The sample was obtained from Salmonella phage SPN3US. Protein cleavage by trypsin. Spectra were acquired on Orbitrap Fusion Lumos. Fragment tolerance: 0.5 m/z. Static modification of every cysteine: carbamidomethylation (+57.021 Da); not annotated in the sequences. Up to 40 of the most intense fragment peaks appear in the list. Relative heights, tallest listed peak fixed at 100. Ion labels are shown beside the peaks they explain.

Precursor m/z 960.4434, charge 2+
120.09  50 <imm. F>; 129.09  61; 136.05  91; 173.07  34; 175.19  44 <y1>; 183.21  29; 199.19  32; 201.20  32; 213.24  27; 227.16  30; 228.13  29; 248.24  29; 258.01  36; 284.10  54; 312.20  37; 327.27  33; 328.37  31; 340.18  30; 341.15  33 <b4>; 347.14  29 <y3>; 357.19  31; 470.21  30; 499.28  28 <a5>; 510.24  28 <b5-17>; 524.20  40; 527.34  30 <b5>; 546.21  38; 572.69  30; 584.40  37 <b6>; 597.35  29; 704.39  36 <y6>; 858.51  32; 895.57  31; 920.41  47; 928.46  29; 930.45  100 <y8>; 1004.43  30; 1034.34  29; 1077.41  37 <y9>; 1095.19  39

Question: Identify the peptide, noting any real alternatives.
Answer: DAGPWGQMFPEPLFDGR - 0.98

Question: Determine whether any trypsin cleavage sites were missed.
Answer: Zero missed sites.

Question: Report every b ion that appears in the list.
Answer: b4, b5 and b6.